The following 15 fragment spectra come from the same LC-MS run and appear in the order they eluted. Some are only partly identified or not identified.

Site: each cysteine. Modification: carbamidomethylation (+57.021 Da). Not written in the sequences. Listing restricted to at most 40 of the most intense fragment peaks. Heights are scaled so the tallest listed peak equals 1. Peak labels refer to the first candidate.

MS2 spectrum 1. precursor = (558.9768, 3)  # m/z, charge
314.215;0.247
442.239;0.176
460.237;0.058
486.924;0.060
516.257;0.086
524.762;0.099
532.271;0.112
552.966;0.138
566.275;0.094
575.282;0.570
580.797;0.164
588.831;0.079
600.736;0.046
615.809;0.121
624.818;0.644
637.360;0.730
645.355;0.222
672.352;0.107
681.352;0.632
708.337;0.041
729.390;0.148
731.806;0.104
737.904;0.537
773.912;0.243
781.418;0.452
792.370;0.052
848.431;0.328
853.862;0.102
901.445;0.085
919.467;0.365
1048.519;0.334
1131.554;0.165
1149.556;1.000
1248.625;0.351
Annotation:
ion	m/z
y4	442.239
y7	848.431
y8	919.467
y8(2+)	460.237
y9	1048.519
y9(2+)	524.762
y10	1149.556
y10(2+)	575.282
y11	1248.625
y11(2+)	624.818
y12(2+)	681.352
y13(2+)	737.904
y14(2+)	781.418
y10-18	1131.554
y10-18(2+)	566.275
y11-18(2+)	615.809
y12-18(2+)	672.352
y13-17(2+)	729.390
p-18(3+)	552.966
Peptide call: LSLLVTEAYKDAHSK
Confidence: almost certain
Modifications: none; Formula: C75H123N19O24; Theoretical neutral mass: 1673.8988 Da; Species: Arabidopsis thaliana; Residues whose order the peaks leave open: Y9-D11, A12-K15

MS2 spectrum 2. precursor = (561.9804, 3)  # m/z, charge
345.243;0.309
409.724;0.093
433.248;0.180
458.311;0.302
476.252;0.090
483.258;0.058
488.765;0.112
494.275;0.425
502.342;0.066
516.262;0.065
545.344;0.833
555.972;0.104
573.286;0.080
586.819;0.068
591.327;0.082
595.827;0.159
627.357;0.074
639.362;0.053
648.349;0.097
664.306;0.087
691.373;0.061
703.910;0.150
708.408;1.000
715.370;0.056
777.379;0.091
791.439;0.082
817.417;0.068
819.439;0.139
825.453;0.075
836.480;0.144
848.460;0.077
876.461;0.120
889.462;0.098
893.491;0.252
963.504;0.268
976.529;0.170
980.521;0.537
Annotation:
ion	m/z
y4	458.311
y5	545.344
y6	708.408
y7	836.480
y8	893.491
y9	980.521
y11(2+)	595.827
b4	494.275
b5	591.327
b7	791.439
b8	848.460
b9	976.529
b9(2+)	488.765
y6-17	691.373
y7-17	819.439
y8-17	876.461
y9-17	963.504
y11-18(2+)	586.819
p-18(3+)	555.972
internal PLSGQ	483.258
Peptide call: DKHIPLSGQYSILGR
Confidence: almost certain
Modifications: none; Formula: C75H122N22O22; Theoretical neutral mass: 1682.9104 Da; Residues whose order the peaks leave open: D1-I4, I12-R15

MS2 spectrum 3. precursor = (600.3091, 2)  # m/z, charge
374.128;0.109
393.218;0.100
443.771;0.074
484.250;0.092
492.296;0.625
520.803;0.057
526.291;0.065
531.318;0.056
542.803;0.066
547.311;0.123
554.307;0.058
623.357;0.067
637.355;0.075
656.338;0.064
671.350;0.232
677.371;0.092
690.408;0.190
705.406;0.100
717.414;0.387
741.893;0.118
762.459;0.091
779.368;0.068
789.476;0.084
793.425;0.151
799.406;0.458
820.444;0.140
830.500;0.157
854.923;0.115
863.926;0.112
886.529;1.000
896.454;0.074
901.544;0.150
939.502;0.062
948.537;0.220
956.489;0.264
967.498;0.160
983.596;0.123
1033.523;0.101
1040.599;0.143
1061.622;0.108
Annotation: nothing assigned
Peptide call: unassigned

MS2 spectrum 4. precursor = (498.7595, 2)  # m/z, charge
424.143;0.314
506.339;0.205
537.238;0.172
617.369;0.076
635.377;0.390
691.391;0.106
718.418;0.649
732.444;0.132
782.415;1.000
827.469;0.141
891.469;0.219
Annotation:
ion	m/z
y4	506.339
y5	635.377
y6	782.415
y5-18	617.369
y6-64	718.418
internal M[Oxidation]EFL	537.238
Peptide call: DVM[Oxidation]EFLVK
Confidence: highly likely
Modifications: oxidation on M3; Formula: C45H73N9O14S; Theoretical neutral mass: 995.4998 Da; Residues whose order the peaks leave open: D1-V2, F5-K8

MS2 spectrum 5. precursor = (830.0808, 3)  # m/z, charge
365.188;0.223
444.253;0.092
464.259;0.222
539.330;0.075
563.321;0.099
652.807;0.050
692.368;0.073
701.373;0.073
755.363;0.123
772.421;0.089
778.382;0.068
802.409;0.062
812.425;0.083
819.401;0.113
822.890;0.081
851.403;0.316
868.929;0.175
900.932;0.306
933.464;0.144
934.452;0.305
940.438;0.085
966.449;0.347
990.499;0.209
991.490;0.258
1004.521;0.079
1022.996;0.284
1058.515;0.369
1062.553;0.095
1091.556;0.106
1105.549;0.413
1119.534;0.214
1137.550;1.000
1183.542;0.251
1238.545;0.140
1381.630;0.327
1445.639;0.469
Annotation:
ion	m/z
y3	365.188
y4	464.259
y5	563.321
y6	692.368
y11	1183.542
y13	1445.639
y15(2+)	822.890
y16(2+)	851.403
y17(2+)	900.932
y18(2+)	966.449
y19(2+)	1022.996
y20(2+)	1058.515
y22(2+)	1137.550
b5	444.253
y13-64	1381.630
y16-64(2+)	819.401
y17-64(2+)	868.929
y18-64(2+)	934.452
y22-64(2+)	1105.549
b22-17(2+)	1119.534
Peptide call: TLSAALMVGAKFDGADM[Oxidation]TEVVMSK
Confidence: almost certain
Modifications: oxidation on M17; Formula: C106H178N26O36S3; Theoretical neutral mass: 2487.2059 Da; Residues whose order the peaks leave open: T1-L2, S3-A4, A10-K11, F12-D13, G14-T18, M22-K24

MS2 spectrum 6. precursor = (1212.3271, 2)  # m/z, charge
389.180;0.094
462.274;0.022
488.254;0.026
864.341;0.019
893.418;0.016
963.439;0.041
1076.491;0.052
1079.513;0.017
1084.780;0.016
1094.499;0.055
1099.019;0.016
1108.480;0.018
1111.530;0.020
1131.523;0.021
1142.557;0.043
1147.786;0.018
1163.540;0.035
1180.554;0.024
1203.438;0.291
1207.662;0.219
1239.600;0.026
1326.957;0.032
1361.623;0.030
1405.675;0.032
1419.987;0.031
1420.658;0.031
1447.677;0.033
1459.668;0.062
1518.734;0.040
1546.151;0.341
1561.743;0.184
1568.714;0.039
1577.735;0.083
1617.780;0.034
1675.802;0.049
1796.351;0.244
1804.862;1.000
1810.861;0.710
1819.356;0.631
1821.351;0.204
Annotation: nothing assigned
Peptide call: not identified

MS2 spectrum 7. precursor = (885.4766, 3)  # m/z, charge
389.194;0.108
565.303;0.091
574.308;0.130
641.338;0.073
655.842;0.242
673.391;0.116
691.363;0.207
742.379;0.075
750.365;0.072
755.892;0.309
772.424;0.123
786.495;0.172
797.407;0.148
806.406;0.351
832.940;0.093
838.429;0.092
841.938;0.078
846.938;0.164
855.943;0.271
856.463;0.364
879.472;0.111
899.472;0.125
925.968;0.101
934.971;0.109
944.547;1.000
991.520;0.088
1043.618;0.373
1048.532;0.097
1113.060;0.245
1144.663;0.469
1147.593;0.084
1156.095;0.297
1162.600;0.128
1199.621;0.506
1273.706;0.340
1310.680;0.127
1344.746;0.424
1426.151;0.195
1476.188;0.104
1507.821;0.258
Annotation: nothing assigned
Peptide call: unassigned

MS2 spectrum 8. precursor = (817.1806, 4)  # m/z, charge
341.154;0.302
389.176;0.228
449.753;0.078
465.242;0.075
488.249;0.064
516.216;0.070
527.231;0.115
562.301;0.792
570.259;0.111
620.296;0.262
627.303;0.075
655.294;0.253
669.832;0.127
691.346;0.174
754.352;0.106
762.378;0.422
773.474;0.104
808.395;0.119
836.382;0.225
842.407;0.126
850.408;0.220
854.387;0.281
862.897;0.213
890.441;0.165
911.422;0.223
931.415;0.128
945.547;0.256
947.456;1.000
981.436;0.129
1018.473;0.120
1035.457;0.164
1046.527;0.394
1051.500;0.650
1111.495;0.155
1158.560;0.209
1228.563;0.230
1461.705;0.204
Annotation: nothing assigned
Peptide call: no peptide assigned

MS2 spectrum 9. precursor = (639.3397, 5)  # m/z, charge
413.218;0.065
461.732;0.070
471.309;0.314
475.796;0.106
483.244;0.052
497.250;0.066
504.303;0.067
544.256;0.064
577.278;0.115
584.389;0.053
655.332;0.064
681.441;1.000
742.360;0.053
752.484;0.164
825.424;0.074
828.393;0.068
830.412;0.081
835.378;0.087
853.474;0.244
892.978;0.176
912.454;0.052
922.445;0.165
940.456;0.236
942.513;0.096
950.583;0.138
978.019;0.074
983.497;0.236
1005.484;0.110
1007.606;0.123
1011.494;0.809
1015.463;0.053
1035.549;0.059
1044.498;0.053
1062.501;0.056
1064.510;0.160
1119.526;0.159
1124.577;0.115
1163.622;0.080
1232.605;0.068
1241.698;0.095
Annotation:
ion	m/z
y4	471.309
y5	584.389
y6	681.441
y7	752.484
y9	950.583
y9(2+)	475.796
y10	1007.606
y10(2+)	504.303
y12	1241.698
y17(2+)	892.978
y18(2+)	942.513
y19(2+)	978.019
b5	577.278
b8	940.456
b9	1011.494
b10	1124.577
b12(2+)	655.332
b8-18	922.445
b8-18(2+)	461.732
b9-18(2+)	497.250
a8	912.454
a9	983.497
Peptide call: ASFRDIYSALNAVSGHYVSFGPTAPIPAKR
Confidence: highly likely
Modifications: none; Formula: C146H222N40O41; Theoretical neutral mass: 3191.6516 Da; Residues whose order the peaks leave open: A1-D5, I6-S8, S14-V18, S19-F20, P22-T23, P27-R30

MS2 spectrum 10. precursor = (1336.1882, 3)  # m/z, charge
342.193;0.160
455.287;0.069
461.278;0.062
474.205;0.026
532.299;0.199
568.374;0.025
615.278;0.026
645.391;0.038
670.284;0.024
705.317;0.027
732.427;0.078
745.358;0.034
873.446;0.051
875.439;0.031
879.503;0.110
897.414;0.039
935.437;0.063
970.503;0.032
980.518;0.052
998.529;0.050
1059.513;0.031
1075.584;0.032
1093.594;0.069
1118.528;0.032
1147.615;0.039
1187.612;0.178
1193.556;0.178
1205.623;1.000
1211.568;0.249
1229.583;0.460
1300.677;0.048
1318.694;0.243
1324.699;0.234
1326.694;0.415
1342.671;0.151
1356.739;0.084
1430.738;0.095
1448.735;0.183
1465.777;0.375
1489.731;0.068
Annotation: nothing assigned
Peptide call: no confident match

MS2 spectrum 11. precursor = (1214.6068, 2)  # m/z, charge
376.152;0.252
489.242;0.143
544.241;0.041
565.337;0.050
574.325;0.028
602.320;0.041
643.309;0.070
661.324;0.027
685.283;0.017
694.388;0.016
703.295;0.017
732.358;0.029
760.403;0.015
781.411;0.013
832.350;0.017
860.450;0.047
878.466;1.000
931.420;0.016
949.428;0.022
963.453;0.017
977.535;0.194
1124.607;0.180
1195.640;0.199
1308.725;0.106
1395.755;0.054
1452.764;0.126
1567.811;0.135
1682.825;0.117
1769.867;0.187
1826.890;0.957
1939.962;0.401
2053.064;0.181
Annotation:
ion	m/z
y17	1826.890
y18	1939.962
y19	2053.064
b3	376.152
b5	602.320
a5	574.325
Peptide call: DPYILSDLNEPPKAVSENSSPR
Confidence: about even

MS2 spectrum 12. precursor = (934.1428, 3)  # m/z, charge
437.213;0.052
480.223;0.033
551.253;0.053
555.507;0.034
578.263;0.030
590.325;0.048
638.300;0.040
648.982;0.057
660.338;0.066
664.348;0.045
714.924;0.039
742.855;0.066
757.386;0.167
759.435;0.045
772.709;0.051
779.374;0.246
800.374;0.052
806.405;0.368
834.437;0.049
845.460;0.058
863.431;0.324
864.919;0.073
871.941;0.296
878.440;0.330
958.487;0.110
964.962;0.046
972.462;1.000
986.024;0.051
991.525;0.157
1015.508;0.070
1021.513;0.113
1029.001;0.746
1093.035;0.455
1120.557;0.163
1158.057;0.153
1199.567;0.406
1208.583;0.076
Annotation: nothing assigned
Peptide call: unknown

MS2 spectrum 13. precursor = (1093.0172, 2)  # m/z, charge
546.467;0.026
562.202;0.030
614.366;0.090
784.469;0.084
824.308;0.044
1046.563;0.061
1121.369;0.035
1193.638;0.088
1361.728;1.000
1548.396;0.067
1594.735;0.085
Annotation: nothing assigned
Peptide call: unknown

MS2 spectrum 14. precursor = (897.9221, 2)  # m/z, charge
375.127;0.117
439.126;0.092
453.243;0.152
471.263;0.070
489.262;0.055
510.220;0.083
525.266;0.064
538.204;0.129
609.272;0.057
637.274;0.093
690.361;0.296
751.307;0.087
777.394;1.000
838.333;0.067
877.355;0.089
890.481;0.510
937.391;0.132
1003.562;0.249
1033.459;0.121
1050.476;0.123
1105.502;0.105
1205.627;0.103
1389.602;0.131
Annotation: nothing assigned
Peptide call: no reliable match

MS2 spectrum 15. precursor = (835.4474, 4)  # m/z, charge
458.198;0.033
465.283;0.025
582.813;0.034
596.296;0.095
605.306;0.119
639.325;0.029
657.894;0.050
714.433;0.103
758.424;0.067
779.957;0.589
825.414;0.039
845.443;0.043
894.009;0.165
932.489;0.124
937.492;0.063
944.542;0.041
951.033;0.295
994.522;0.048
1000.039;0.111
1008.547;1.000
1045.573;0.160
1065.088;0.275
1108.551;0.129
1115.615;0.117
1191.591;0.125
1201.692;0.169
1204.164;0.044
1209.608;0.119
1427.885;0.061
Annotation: nothing assigned
Peptide call: unknown

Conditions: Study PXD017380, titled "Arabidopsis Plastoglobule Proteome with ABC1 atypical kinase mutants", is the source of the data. This sample is of Arabidopsis thaliana origin. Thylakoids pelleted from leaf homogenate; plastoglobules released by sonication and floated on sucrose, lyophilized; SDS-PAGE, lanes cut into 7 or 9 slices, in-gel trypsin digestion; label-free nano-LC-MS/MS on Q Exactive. Recorded for this sample: strain: Col-0; time: 2.5 weeks growth; medium: soil, 16 hour photoperiod. Cleaved with trypsin. Spectra were acquired on Q Exactive.